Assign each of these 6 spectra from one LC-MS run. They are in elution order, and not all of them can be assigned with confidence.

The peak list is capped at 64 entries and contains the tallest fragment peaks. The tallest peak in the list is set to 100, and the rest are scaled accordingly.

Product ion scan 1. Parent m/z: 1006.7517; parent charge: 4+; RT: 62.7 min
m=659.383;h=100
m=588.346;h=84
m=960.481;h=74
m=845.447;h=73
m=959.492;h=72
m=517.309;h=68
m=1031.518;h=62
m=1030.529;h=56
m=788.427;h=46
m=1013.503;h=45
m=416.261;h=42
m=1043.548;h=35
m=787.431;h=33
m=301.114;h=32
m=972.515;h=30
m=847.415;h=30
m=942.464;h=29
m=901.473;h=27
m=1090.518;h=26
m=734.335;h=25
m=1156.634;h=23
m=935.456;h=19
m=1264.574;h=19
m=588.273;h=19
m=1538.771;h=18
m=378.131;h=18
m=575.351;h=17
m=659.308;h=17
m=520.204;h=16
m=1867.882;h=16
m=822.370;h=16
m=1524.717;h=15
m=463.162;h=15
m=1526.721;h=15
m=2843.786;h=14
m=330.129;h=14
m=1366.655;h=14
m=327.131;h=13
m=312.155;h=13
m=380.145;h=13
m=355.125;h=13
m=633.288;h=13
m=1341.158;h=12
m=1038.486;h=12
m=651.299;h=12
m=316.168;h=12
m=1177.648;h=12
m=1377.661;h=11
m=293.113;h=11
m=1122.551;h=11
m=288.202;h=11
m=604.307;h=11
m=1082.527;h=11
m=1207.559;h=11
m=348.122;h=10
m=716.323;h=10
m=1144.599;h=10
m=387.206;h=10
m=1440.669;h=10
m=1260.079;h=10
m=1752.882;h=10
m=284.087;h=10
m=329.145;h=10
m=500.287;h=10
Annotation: 288.202 is y(2) +IR, 416.261 is y(4) +GA, 517.309 is y(5) +T, 588.346 is y(6) +A, 659.383 is y(7) +A, 788.427 is y(8) +E, 845.447 is y(9) +G, 960.481 is y(10) +N(+0.98), 1031.518 is y(11) +A, 1144.599 is y(12) +L, 651.299 is b(6), 1366.655 is b(24) 2+, 500.287 is y(5)-NH3, 942.464 is y(10)-H2O, 1013.503 is y(11)-H2O, 520.204 is b(5)-H2O, 633.288 is b(6)-H2O, 734.335 is b(7)-H2O, 847.415 is b(8)-H2O, 293.113 is int. YE, 329.145 is int. GEAA, 330.129 is int. VDD, 378.131 is int. DDF, 380.145 is int. SYE
First choice: GTSYELTLSQQFINENDHVLIVDDFLAN(+0.98)GEAATGAIR with an M+1 precursor
Estimated probability: 0.40
Not ruled out: GTSYELTLSQQFINENDHVLIVDDFLANGEAATGAIR with an M+2 precursor (0.35); GTSYELTLSQQFIN(+0.98)ENDHVLIVDDFLANGEAATGAIR with an M+1 precursor (0.05)
The extra dalton could be deamidation or an isotope peak.

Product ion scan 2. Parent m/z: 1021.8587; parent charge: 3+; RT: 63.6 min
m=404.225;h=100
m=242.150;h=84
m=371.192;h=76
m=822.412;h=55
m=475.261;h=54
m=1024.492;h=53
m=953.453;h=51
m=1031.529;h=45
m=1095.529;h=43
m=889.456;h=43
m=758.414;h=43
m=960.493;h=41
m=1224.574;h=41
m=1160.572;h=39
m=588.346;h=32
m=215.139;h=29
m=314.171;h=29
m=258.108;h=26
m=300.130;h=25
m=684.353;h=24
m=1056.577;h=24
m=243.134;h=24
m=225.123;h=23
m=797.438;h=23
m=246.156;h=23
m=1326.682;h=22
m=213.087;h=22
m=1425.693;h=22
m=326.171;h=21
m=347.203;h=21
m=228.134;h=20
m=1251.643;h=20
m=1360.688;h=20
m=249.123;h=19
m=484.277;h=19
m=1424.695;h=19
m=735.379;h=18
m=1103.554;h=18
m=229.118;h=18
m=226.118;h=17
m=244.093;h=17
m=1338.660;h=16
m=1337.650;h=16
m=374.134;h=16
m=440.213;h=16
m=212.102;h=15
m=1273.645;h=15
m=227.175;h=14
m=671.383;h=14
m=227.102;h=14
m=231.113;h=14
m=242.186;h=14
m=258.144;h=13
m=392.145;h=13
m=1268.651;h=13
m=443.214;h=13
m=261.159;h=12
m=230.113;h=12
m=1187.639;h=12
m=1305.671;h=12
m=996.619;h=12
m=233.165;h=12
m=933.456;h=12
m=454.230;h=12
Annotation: 246.156 is y(2) +AR, 347.203 is y(3) +T, 404.225 is y(4) +G, 475.261 is y(5) +A, 588.346 is y(6) +I, 735.379 is y(7) +M(+15.99), 822.412 is y(8) +S, 953.453 is y(9) +M, 1024.492 is y(10) +A, 1095.529 is y(11) +A, 1224.574 is y(12) +E, 1337.650 is y(13) +L, 1424.695 is y(14) +S, 242.150 is b(2) +LQ, 371.192 is b(3) +E, 484.277 is b(4) +I, 684.353 is b(6) +AE, 797.438 is b(7) +L, 1056.577 is b(9) +KM, 1268.651 is b(11) +PD, 671.383 is y(7)-CH4SO, 758.414 is y(8)-CH4SO, 889.456 is y(9)-CH4SO, 960.493 is y(10)-CH4SO, 1031.529 is y(11)-CH4SO, 1160.572 is y(12)-CH4SO, 1360.688 is y(14)-CH4SO, 225.123 is b(2)-NH3, 212.102 is int. AAS-H2O, 213.087 is int. PD, 215.139 is int. EI-CO, 228.134 is int. LN, 229.118 is int. DL, 230.113 is int. AAS, 242.186 is int. LK, 243.134 is int. EI, 258.108 is int. QE, 314.171 is int. EIA, 326.171 is int. PDL, 440.213 is int. PDLN, 443.214 is int. EIAE, 1338.660 is y(13) 13C, 1425.693 is y(14) 13C
First choice: LQEIAELKMPDLNAASLEAAMSM(+15.99)IAGTAR with an M+2 precursor
Estimated probability: 0.95
Not ruled out: LQEIAELKMPDLN(+0.98)AASLEAAMSM(+15.99)IAGTAR with an M+1 precursor (0.05)
The extra dalton could be deamidation or an isotope peak.
PTMs: oxidation on M23
Molecular formula: C129H221N35O44S3
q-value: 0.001
Protein's organism: Roseburia intestinalis

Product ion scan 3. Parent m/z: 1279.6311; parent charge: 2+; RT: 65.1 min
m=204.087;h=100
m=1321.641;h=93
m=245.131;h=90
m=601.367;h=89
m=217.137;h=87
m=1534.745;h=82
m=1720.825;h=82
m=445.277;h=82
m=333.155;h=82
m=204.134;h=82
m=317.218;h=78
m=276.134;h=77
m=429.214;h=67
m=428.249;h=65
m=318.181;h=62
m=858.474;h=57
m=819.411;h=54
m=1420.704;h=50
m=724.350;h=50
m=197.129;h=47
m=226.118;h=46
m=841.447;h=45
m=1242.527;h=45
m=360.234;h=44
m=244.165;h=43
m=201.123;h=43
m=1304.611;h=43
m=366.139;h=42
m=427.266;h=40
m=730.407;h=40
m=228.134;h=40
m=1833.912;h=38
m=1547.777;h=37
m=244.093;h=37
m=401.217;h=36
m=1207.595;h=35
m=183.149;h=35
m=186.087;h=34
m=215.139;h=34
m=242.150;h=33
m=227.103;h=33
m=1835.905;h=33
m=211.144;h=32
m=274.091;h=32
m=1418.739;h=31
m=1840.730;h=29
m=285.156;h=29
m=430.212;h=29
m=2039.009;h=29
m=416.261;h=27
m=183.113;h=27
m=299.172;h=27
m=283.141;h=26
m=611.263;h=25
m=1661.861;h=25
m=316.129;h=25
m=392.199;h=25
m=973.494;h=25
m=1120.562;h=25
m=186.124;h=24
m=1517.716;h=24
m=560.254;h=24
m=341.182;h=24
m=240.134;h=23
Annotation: 204.134 is y(2) +GK, 317.218 is y(3) +L, 445.277 is y(4) +Q, 601.367 is y(6) +GV, 730.407 is y(7) +E, 858.474 is y(8) +Q, 973.494 is y(9) +D, 1120.562 is y(10) +F, 1207.595 is y(11) +S, 1321.641 is y(12) +N, 1420.704 is y(13) +V, 1534.745 is y(14) +N, 1720.825 is y(15) +W, 1833.912 is y(16) +L, 245.131 is b(2) +IM, 392.199 is b(3) +F, 724.350 is b(6) +QGF, 186.124 is y(2)-H2O, 427.266 is y(4)-H2O, 428.249 is y(4)-NH3, 841.447 is y(8)-NH3, 1304.611 is y(12)-NH3, 1517.716 is y(14)-NH3, 560.254 is b(5)-NH3, 217.137 is a(2), 186.087 is int. QG, 228.134 is int. VQ, 242.150 is int. QL, 244.093 is int. DQ, 276.134 is int. FQ, 285.156 is int. GVQ, 299.172 is int. QLG, 318.181 is int. GFL, 333.155 is int. FQG
First choice: IMFQGFLWNVNSFDQEGVQLGK with an M+1 precursor
Estimated probability: 0.99
PTMs: none
Molecular formula: C118H173N29O33S
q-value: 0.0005
Protein's organism: Roseburia intestinalis

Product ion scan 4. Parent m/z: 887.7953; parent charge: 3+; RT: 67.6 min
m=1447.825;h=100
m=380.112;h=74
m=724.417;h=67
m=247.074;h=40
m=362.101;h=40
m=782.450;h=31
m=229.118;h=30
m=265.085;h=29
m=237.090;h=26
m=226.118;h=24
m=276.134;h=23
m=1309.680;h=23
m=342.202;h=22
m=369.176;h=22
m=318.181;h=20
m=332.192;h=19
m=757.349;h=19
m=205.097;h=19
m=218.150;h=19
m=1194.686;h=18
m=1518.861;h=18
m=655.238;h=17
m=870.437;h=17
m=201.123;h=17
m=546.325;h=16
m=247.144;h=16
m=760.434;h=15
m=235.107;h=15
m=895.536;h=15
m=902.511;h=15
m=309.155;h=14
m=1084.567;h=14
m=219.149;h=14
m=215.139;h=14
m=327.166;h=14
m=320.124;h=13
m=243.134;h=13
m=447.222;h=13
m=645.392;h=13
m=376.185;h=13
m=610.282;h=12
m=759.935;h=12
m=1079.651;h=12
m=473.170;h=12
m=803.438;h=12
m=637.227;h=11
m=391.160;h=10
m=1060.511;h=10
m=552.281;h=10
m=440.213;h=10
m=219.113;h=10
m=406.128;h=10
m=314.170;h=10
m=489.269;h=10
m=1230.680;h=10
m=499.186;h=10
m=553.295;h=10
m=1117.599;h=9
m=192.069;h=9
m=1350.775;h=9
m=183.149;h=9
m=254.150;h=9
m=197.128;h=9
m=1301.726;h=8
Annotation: 218.150 is y(2) +AK, 546.325 is y(5) +SQI, 645.392 is y(6) +V, 782.450 is y(7) +H, 895.536 is y(8) +L, 1079.651 is y(10) +AL, 1194.686 is y(11) +D, 1350.775 is y(13) +GV, 1447.825 is y(14) +P, 724.417 is y(14) 2+, 1518.861 is y(15) +A, 759.935 is y(15) 2+, 265.085 is b(2) +M(+31.99)T, 380.112 is b(3) +D, 655.238 is b(6) +FGA, 201.123 is y(2)-NH3, 247.074 is b(2)-H2O, 362.101 is b(3)-H2O, 637.227 is b(6)-H2O, 237.090 is a(2), 205.097 is int. FG, 215.139 is int. EL-CO, 219.113 is int. AF, 219.149 is int. FV-CO, 226.118 is int. APG, 229.118 is int. VE, 243.134 is int. EL, 247.144 is int. FV, 254.150 is int. PGV, 276.134 is int. FGA, 314.170 is int. ELA, 318.181 is int. AFV, 320.124 is int. DFG, 342.202 is int. VEL, 369.176 is int. PGVD, 376.185 is int. FVE, 391.160 is int. DFGA, 440.213 is int. PGVDA, 447.222 is int. AFVE, 489.269 is int. FVEL, 553.295 is int. PGVDAL, 760.434 is y(15) 2+ 13C
First choice: M(+31.99)TDFGAFVELAPGVDALLHVSQIAK
Estimated probability: 0.90
PTMs: dioxidation on M1
Molecular formula: C120H189N29O37S
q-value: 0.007
Protein's organism: Roseburia intestinalis

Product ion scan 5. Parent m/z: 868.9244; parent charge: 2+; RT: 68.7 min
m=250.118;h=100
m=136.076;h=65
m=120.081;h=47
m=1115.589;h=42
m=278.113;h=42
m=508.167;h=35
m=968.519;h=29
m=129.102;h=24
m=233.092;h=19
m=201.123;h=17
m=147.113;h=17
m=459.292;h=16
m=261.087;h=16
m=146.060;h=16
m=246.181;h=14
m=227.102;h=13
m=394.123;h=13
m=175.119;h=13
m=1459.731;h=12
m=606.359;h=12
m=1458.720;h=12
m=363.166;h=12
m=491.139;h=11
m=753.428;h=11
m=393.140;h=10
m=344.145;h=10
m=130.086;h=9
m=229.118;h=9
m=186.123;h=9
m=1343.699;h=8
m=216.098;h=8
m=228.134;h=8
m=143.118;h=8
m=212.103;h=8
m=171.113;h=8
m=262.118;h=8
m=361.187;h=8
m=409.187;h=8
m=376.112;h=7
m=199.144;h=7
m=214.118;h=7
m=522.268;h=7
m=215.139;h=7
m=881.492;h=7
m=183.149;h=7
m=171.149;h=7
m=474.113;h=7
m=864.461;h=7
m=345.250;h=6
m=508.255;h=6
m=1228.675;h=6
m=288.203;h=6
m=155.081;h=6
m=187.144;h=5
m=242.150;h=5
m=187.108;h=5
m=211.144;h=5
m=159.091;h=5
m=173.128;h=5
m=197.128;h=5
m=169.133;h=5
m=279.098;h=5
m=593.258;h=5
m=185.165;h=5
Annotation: 147.113 is y(1) +K, 246.181 is y(2) +V, 345.250 is y(3) +V, 459.292 is y(4) +N, 606.359 is y(5) +F, 753.428 is y(6) +F, 881.492 is y(7) +Q, 968.519 is y(8) +S, 1115.589 is y(9) +F, 1228.675 is y(10) +I, 1343.699 is y(11) +D, 1458.720 is y(12) +D, 278.113 is b(2) +NY, 393.140 is b(3) +D, 508.167 is b(4) +D, 129.102 is y(1)-H2O, 130.086 is y(1)-NH3, 864.461 is y(7)-NH3, 261.087 is b(2)-NH3, 376.112 is b(3)-NH3, 491.139 is b(4)-NH3, 250.118 is a(2), 171.149 is int. VV-CO, 186.123 is int. NV-CO, 199.144 is int. VV, 201.123 is int. DI-CO, 214.118 is int. NV, 216.098 is int. SQ, 229.118 is int. DI, 262.118 is int. FN, 279.098 is int. YD, 344.145 is int. DDI, 361.187 is int. FNV, 363.166 is int. FSQ, 394.123 is int. YDD, 409.187 is int. FFN, 508.255 is int. FFNV, 120.081 is F immonium, 136.076 is Y immonium, 1459.731 is y(12) 13C
First choice: NYDDIFSQFFNVVK with an M+1 precursor
Estimated probability: 0.99
PTMs: none
Molecular formula: C82H114N18O24
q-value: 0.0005
Protein's organism: Roseburia intestinalis

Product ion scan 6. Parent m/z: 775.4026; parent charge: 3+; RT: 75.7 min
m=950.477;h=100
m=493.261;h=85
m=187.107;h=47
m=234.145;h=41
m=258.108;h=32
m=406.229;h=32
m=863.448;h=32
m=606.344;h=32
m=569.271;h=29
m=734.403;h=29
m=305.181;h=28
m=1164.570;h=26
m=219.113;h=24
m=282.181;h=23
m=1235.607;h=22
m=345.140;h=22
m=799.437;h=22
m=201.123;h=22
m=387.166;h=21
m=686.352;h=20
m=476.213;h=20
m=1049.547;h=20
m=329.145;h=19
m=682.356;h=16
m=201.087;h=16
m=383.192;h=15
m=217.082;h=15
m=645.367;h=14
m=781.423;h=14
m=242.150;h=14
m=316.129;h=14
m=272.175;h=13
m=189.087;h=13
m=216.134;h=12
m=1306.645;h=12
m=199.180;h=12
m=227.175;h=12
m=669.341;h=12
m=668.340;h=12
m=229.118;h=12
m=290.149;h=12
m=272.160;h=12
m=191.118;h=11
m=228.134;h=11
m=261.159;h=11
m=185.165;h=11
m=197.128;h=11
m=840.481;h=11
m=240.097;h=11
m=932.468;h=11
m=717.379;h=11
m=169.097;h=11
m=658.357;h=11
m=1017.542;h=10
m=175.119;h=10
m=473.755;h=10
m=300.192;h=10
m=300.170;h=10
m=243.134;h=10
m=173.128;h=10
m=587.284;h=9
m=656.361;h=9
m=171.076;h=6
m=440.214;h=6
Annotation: 234.145 is y(2) +SK, 305.181 is y(3) +A, 406.229 is y(4) +T, 493.261 is y(5) +S, 606.344 is y(6) +I, 734.403 is y(7) +Q, 863.448 is y(8) +E, 950.477 is y(9) +S, 1049.547 is y(10) +V, 1164.570 is y(11) +D, 1235.607 is y(12) +A, 1306.645 is y(13) +A, 187.107 is b(2) +VS, 300.192 is b(3) +I, 686.352 is b(6) +AEW, 799.437 is b(7) +I, 1017.542 is b(9) +FA, 216.134 is y(2)-H2O, 717.379 is y(7)-NH3, 932.468 is y(9)-H2O, 169.097 is b(2)-H2O, 282.181 is b(3)-H2O, 668.340 is b(6)-H2O, 781.423 is b(7)-H2O, 658.357 is a(6), 171.076 is int. ST-H2O, 173.128 is int. SI-CO, 189.087 is int. ST, 191.118 is int. FA-CO, 201.087 is int. AE, 201.123 is int. SI, 217.082 is int. SE, 219.113 is int. FA, 240.097 is int. EQ-H2O, 242.150 is int. QI, 258.108 is int. EQ, 261.159 is int. IF, 272.160 is int. SIA, 272.175 is int. WI-CO, 290.149 is int. FAA, 300.170 is int. WI, 316.129 is int. EW, 329.145 is int. AAAD, 345.140 is int. SEQ, 387.166 is int. AEW, 669.341 is b(6)-H2O 13C
First choice: VSIAEWIFAAADVSEQISTASK with an M+1 precursor
Estimated probability: 0.99
PTMs: none
Molecular formula: C104H163N25O35
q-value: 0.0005
Protein's organism: Roseburia intestinalis

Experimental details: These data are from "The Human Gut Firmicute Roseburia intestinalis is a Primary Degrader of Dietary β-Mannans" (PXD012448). The sample analysed here came from Roseburia intestinalis L1-82. Conditions of this sample: strain: L1-82; genome: PRJNA30005; medium: YCFA with 0.5% glucose; time: mid-exponential phase. The proteins were cleaved with trypsin. Fragmentation: HCD; instrument: Q Exactive.